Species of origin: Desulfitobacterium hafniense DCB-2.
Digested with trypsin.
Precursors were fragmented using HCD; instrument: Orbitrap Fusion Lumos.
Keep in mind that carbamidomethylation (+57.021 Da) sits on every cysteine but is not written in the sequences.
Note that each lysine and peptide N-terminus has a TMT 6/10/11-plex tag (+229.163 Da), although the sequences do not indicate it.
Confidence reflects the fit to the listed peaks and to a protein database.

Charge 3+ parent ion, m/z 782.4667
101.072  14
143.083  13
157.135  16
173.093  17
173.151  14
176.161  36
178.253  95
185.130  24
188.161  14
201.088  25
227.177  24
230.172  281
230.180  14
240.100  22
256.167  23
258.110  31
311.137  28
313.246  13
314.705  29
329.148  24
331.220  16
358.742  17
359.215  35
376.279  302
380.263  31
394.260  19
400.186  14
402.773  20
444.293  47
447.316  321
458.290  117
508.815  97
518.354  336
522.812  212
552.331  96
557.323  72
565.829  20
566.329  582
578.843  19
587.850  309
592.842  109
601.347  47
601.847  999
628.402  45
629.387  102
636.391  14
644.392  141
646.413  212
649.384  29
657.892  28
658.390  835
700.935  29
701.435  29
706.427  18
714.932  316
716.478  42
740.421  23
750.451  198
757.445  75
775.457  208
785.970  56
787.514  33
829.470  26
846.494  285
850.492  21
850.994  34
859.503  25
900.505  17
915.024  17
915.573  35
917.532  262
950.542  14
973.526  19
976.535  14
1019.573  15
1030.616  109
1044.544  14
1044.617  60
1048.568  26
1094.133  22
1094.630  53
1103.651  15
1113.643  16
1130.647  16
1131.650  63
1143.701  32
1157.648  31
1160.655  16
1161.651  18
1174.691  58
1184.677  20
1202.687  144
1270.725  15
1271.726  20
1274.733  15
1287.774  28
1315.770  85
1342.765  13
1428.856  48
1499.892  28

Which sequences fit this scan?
{"EKAQESALLAAEQAAK": "high, 99%"}

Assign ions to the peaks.
601.847 [b7++]; 658.390 [b8++]; 566.329 [b6++]; 518.354 [y3]; 447.316 [y2]; 714.932 [b9++]; 376.279 [y1]; 846.494 [y6]; 230.172 [intact tag]; 917.532 [y7]; 646.413 [y4]; 522.812 [b5++]; 775.457 [y5]; 750.451 [b10++]; 1202.687 [b7]; 458.290 [b4++]; 592.842 [b7-H2O++]; 1030.616 [y8]; 629.387 [y4-NH3]; 1315.770 [b8]; 757.445 [y5-H2O]; 557.323 [b6-H2O++]; 1131.650 [b6]; 1044.617 [b5]; 1174.691 [a7]; 785.970 [b11++]; 1428.856 [b9]; 628.402 [y4-H2O]; 716.478 [b2]; 359.215 [b1]; 915.573 [b4]; 850.994 [b12++ 13C]; 787.514 [b3]; 1143.701 [y9]; 258.110 [internal QE]; 649.384 [b8-H2O++]; 1499.892 [b10]; 1287.774 [a8]; 311.137 [internal AQE-H2O]; 829.470 [y6-NH3]; 201.088 [internal AE]; 227.177 [internal LL]; 329.148 [internal AQE]; 185.130 [internal AL]; 256.167 [internal LAA]; 240.100 [internal QE-H2O]; 850.492 [b12++]; 1184.677 [b7-H2O]; 394.260 [b3++]; 173.093 [internal AE-CO]; 900.505 [y7-NH3]; 358.742 [b2++]; 331.220 [a1]; 157.135 [internal AL-CO]; 1113.643 [b6-H2O]; 1103.651 [a6]; 101.072 [immonium Q]; 400.186 [internal AAEQ]; 143.083 [internal AA]